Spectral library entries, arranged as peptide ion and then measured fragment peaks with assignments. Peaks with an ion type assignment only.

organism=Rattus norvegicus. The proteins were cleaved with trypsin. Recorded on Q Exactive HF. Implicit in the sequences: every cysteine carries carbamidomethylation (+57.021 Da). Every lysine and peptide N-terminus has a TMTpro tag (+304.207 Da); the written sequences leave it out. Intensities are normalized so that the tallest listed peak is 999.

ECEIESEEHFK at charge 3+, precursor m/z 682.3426
m=1594.702 h=56 b10
m=1447.638 h=236 b9
m=1419.641 h=81 a9
m=1322.689 h=53 y8
m=1310.574 h=498 b8
m=1282.579 h=60 a8
m=1209.607 h=122 y7
m=1181.531 h=250 b7
m=1163.519 h=61 b7-H2O
m=1153.540 h=42 a7
m=1080.566 h=231 y6
m=1052.489 h=142 b6
m=1034.479 h=97 b6-H2O
m=965.457 h=312 b5
m=864.491 h=168 y4
m=846.479 h=54 y4-H2O
m=836.414 h=392 b4
m=808.418 h=57 a4
m=735.447 h=538 y3
m=723.331 h=518 b3
m=695.337 h=58 a3
m=598.388 h=789 y2
m=594.287 h=93 b2
m=451.320 h=683 y1
m=434.257 h=145 b1
m=305.214 h=181 tag ion
m=285.135 h=45 int(HF)
m=267.109 h=59 int(EH)
m=249.098 h=58 int(EH-H2O)
m=217.082 h=56 int(ES)
m=199.071 h=63 int(ES-H2O)
m=120.081 h=69 imm. F
m=110.071 h=999 imm. H
Conf.: confident, 99%